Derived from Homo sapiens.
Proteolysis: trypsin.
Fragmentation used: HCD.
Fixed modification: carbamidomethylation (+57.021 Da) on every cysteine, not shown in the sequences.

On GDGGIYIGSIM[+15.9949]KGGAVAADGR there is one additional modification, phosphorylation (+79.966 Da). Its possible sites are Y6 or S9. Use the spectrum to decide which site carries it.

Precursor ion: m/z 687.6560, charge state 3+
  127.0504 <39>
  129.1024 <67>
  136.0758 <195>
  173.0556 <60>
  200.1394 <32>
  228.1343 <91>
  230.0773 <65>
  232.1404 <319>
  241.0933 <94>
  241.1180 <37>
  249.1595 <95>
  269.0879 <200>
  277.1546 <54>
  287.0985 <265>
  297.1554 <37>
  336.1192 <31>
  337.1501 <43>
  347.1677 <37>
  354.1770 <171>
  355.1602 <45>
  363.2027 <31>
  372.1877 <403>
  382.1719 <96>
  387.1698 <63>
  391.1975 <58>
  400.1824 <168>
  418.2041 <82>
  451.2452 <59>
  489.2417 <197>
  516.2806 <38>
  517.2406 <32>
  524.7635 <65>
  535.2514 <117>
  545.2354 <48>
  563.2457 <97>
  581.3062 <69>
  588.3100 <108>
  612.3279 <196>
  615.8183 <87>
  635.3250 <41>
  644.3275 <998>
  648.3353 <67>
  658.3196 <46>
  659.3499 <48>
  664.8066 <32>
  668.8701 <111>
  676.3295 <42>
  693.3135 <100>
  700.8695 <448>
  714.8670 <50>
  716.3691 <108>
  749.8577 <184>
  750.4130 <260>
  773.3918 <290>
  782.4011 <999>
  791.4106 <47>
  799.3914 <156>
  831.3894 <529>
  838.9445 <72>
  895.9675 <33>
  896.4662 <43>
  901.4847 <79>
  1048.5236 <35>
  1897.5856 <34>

The modification must be on S9, not on Y6, to fit b6 at 563.2457, y14^2 at 693.3135 and y15^2 at 749.8577. The modification lies on S9, hence GDGGIYIGS[+79.9663]IM[+15.9949]KGGAVAADGR.

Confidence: 0.99
Peak identities: immonium Y (136.0758); b2 (173.0556); internal-GGI (228.1343); b3 (230.0773); y2 (232.1404); internal-IY-CO (249.1595); b4-H2O (269.0879); internal-IY (277.1546); b4 (287.0985); y3 (347.1677); a5 (372.1877); b5-H2O (382.1719); internal-GGIY (391.1975); b5 (400.1824); y4 (418.2041); y10^2 (451.2452); y5 (489.2417); y11^2 (524.7635); a6 (535.2514); b6-H2O (545.2354); b6 (563.2457); y12^2 (581.3062); y6 (588.3100); y13-H3PO4^2 (615.8183); y14-H3PO4^2 (644.3275); a7 (648.3353); b7-H2O (658.3196); y7 (659.3499); y13^2 (664.8066); b7 (676.3295); y14^2 (693.3135); y15-H3PO4^2 (700.8695); y8 (716.3691); y15^2 (749.8577); y9 (773.3918); y16-H3PO4^2 (782.4011); y16-CH4SO^2 (799.3914); y16^2 (831.3894); y17-H3PO4^2 (838.9445); y19-H3PO4^2 (895.9675); y19-H3PO4^2+i (896.4662); y10 (901.4847); y11 (1048.5236)